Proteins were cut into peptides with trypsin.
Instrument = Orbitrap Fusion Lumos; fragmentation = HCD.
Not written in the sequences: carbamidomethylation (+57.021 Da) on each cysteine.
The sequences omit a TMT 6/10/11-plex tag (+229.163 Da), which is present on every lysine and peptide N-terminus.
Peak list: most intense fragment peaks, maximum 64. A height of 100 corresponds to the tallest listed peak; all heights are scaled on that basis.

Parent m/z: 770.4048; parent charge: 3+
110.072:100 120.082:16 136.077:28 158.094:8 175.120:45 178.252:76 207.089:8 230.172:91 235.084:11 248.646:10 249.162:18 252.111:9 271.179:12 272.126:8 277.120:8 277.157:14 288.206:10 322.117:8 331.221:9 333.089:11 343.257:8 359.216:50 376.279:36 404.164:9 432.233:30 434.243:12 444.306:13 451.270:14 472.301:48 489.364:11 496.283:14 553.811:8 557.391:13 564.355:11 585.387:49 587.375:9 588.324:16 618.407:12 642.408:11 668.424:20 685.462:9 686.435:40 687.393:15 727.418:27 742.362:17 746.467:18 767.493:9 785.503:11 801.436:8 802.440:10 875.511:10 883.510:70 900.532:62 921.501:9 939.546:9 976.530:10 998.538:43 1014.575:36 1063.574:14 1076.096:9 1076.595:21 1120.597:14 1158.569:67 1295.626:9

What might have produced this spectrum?
EILTVDNHCDGVYLYLR 0.99

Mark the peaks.
* 175.12 = y1
* 288.21 = y2
* 451.27 = y3
* 564.36 = y4
* 727.42 = y5
* 883.51 = y7
* 998.54 = y8
* 1158.57 = y9
* 1295.63 = y10
* 359.22 = b1
* 472.30 = b2
* 585.39 = b3
* 686.44 = b4
* 785.50 = b5
* 900.53 = b6
* 1014.58 = b7
* 742.36 = b11^2+
* 158.09 = y1-NH3
* 271.18 = y2-NH3
* 434.24 = y3-NH3
* 668.42 = b4-H2O
* 767.49 = b5-H2O
* 331.22 = a1
* 444.31 = a2
* 557.39 = a3
* 249.16 = internal-YL-CO
* 252.11 = internal-NH
* 272.13 = internal-DGV
* 277.16 = internal-YL
* 333.09 = internal-CDG
* 110.07 = Imm-H
* 136.08 = Imm-Y
* 230.17 = intact tag

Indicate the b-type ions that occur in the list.
b1, b2, b3, b4, b5, b6, b7 and b11.

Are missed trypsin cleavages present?
None.

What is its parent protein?
Mycofactocin maturase MftC (Dhaf_3352, B8G2M0), residues 252 to 268.